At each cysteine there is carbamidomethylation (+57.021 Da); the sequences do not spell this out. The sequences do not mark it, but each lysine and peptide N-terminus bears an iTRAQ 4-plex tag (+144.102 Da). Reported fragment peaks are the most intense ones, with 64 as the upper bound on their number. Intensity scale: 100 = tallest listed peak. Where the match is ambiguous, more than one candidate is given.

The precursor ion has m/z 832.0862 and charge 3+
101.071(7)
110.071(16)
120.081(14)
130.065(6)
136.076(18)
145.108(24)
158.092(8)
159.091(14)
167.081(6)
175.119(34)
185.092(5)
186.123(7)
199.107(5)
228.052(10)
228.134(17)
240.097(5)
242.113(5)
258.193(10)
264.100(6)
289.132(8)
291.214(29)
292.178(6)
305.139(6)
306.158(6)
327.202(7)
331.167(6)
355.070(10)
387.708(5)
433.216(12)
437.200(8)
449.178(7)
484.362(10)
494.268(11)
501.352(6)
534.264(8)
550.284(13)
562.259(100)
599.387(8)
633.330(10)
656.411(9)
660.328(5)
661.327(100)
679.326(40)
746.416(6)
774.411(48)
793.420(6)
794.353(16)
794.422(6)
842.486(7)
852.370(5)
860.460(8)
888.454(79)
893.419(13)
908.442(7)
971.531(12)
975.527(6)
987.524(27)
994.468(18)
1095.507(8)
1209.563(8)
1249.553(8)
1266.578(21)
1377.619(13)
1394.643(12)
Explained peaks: imm Q 101.071, tag ion 145.108, y1-NH3 158.092, y1 175.119, internal LN 228.134, y2-NH3 289.132, y2 306.158, internal VLN 327.202, b3 433.216, y3 437.200, a4 534.264, y4 550.284, b4 562.259, a5 633.330, b5 661.327, y5 679.326, a6 746.416, b6 774.411, y6 794.353, a7 860.460, b7 888.454, y7 893.419, b8 987.524, y8 994.468, y9 1095.507, y10 1209.563, y11-NH3 1249.553, y11 1266.578, y12-NH3 1377.619, y12 1394.643
Best match: SSNEVLNVIQGNTTVDELMMR (secure)
PTMs: only the fixed ones; Elemental formula: C100[13C]3H176N29[15N]O37S2; Mass error: +1.7 ppm; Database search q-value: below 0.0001; Protein: FAS-associated factor 1 (Faf1, P54731); Protein's organism: Mus musculus; Order taken from the database: S1-N3

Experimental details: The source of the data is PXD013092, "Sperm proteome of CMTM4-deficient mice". Sample source (organism): Mus musculus. Conditions of this sample: material: sperm; itraq mix: Cmtm4 knockout and wild type. The digest was prepared with trypsin. The mass spectrometer used for acquisition was Q Exactive.